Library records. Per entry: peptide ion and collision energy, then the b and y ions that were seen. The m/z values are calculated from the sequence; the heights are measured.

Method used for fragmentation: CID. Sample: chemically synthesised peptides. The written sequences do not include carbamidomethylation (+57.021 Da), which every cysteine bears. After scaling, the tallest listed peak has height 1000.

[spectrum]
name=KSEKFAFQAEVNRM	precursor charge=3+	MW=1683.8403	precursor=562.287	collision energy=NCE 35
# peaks
• 173.092 — 12 = b3^2
• 216.134 — 10 = b2
• 237.140 — 68 = b4^2
• 260.139 — 13 = y4^2
• 306.159 — 35 = y2
• 345.177 — 57 = b3
• 346.192 — 36 = b6^2
• 360.179 — 35 = y6^2
• 420.202 — 352 = y3
• 424.208 — 55 = y7^2
• 473.272 — 140 = b4
• 483.756 — 115 = b8^2
• 497.742 — 99 = y8^2
• 519.271 — 751 = y4
• 519.274 — 751 = b9^2
• 583.796 — 70 = b10^2
• 620.340 — 40 = b5
• 633.330 — 90 = b11^2
• 648.313 — 575 = y5
• 670.843 — 132 = y11^2
• 690.351 — 42 = b12^2
• 691.377 — 104 = b6
• 719.350 — 955 = y6
• 735.364 — 209 = y12^2
• 768.402 — 155 = b13^2
• 778.880 — 1000 = y13^2
• 838.446 — 109 = b7
• 847.409 — 138 = y7
• 966.504 — 35 = b8
• 994.477 — 48 = y8
• 1037.542 — 12 = b9
• 1065.515 — 29 = y9
• 1166.584 — 2 = b10
• 1212.583 — 28 = y10

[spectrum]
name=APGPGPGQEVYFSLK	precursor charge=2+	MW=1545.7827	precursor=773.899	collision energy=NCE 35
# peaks
• 226.119 — 16 = b3
• 260.197 — 14 = y2
• 323.171 — 12 = b4
• 347.229 — 75 = y3
• 380.193 — 60 = b5
• 443.239 — 23 = y7^2
• 477.246 — 9 = b6
• 494.297 — 73 = y4
• 507.269 — 11 = y8^2
• 534.267 — 20 = b7
• 612.817 — 89 = y11^2
• 657.361 — 147 = y5
• 661.343 — 636 = y12^2
• 662.326 — 114 = b8
• 689.854 — 1000 = y13^2
• 738.380 — 532 = y14^2
• 756.429 — 917 = y6
• 791.368 — 43 = b9
• 885.472 — 72 = y7
• 890.437 — 144 = b10
• 1013.530 — 42 = y8
• 1053.500 — 105 = b11
• 1070.552 — 30 = y9
• 1167.604 — 81 = y10
• 1200.568 — 53 = b12
• 1224.626 — 83 = y11
• 1287.600 — 54 = b13
• 1321.679 — 63 = y12
• 1378.700 — 97 = y13
• 1400.684 — 68 = b14

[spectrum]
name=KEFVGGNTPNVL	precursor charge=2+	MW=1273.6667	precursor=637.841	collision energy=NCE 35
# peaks
• 231.170 — 21 = y2
• 258.145 — 16 = b2
• 345.213 — 5 = y3
• 405.213 — 41 = b3
• 417.211 — 1 = b8^2
• 442.266 — 197 = y4
• 504.282 — 163 = b4
• 522.759 — 128 = b10^2
• 543.314 — 82 = y5
• 561.303 — 31 = b5
• 572.293 — 1000 = b11^2
• 618.325 — 16 = b6
• 657.357 — 5 = y6
• 714.378 — 15 = y7
• 732.367 — 48 = b7
• 771.400 — 116 = y8
• 833.415 — 215 = b8
• 870.468 — 47 = y9
• 930.468 — 5 = b9
• 1017.536 — 18 = y10
• 1044.511 — 69 = b10
• 1143.579 — 10 = b11
• 1146.579 — 1 = y11

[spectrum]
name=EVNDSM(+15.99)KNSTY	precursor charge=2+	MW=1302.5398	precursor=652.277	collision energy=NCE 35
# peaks
• 182.081 — 4 = y1
• 229.118 — 76 = b2
• 283.129 — 446 = y2
• 343.161 — 38 = b3
• 370.161 — 101 = y3
• 380.171 — 3 = y6^2
• 410.679 — 10 = b7^2
• 458.188 — 107 = b4
• 467.700 — 148 = b8^2
• 481.200 — 20 = y8^2
• 484.204 — 94 = y4
• 511.216 — 151 = b9^2
• 538.222 — 641 = y9^2
• 545.220 — 313 = b5
• 561.740 — 1000 = b10^2
• 587.756 — 48 = y10^2
• 612.299 — 442 = y5
• 692.256 — 149 = b6
• 759.334 — 186 = y6
• 820.351 — 142 = b7
• 846.366 — 298 = y7
• 934.393 — 220 = b8
• 961.393 — 192 = y8
• 1021.425 — 485 = b9
• 1075.436 — 323 = y9
• 1122.473 — 310 = b10
• 1174.505 — 3 = y10

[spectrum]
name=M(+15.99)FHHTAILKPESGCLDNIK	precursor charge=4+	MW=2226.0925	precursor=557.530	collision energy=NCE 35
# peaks
• 216.589 — 17 = b3^2
• 224.097 — 5 = b5^3
• 245.137 — 28 = y4^2
• 260.197 — 48 = y2
• 285.118 — 55 = b4^2
• 285.471 — 55 = b7^3
• 295.111 — 109 = b2
• 301.679 — 64 = y5^2
• 323.165 — 15 = b8^3
• 335.642 — 212 = b5^2
• 365.864 — 2 = b9^3
• 371.160 — 330 = b6^2
• 374.240 — 265 = y3
• 381.694 — 161 = y6^2
• 398.215 — 33 = b10^3
• 410.205 — 46 = y7^2
• 427.703 — 183 = b7^2
• 432.170 — 75 = b3
• 441.229 — 72 = b11^3
• 458.575 — 186 = y12^3
• 470.240 — 135 = b12^3
• 489.247 — 626 = b13^3
• 489.267 — 626 = y4
• 496.269 — 162 = y13^3
• 518.242 — 66 = y9^2
• 542.590 — 394 = b14^3
• 566.769 — 193 = y10^2
• 569.229 — 136 = b4
• 599.317 — 248 = y16^3
• 602.351 — 632 = y5
• 618.627 — 109 = b16^3
• 630.816 — 253 = y11^2
• 656.642 — 68 = b17^3
• 670.277 — 94 = b5
• 687.358 — 586 = y12^2
• 694.336 — 374 = b18^3
• 733.366 — 81 = b13^2
• 741.314 — 134 = b6
• 743.900 — 1000 = y13^2
• 762.381 — 220 = y6
• 779.419 — 461 = y14^2
• 819.403 — 101 = y7
• 829.943 — 34 = y15^2
• 854.398 — 87 = b7
• 869.924 — 5 = b15^2
• 898.472 — 30 = y16^2
• 906.435 — 101 = y8
• 927.437 — 75 = b16^2
• 967.482 — 93 = b8
• 984.459 — 131 = b17^2
• 1132.530 — 136 = y10
• 1260.625 — 3 = y11

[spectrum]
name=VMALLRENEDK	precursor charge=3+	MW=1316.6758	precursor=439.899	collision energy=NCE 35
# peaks
• 131.574 — 1 = y2^2
• 147.113 — 30 = y1
• 196.095 — 1 = y3^2
• 231.116 — 437 = b2
• 253.116 — 4 = y4^2
• 262.140 — 119 = y2
• 302.153 — 72 = b3
• 317.638 — 18 = y5^2
• 342.715 — 83 = b6^2
• 391.182 — 24 = y3
• 395.688 — 27 = y6^2
• 407.236 — 45 = b7^2
• 415.237 — 40 = b4
• 452.230 — 238 = y7^2
• 464.258 — 12 = b8^2
• 505.225 — 19 = y4
• 508.772 — 249 = y8^2
• 528.321 — 7 = b5
• 528.779 — 105 = b9^2
• 586.292 — 359 = b10^2
• 609.811 — 1000 = y10^2
• 634.268 — 77 = y5
• 684.423 — 12 = b6
• 790.369 — 1 = y6
• 813.465 — 2 = b7
• 903.453 — 2 = y7
• 927.508 — 3 = b8

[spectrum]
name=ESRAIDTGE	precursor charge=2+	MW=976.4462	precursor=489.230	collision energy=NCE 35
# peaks
• 148.060 — 320 = y1
• 205.082 — 779 = y2
• 217.082 — 76 = b2
• 279.156 — 9 = b5^2
• 306.130 — 661 = y3
• 336.669 — 13 = b6^2
• 373.183 — 122 = b3
• 381.193 — 34 = y7^2
• 387.193 — 147 = b7^2
• 415.704 — 289 = b8^2
• 421.157 — 782 = y4
• 424.709 — 70 = y8^2
• 444.220 — 186 = b4
• 534.241 — 85 = y5
• 557.304 — 1000 = b5
• 605.278 — 117 = y6
• 672.331 — 811 = b6
• 761.379 — 57 = y7
• 773.379 — 649 = b7
• 830.400 — 1000 = b8
• 848.411 — 33 = y8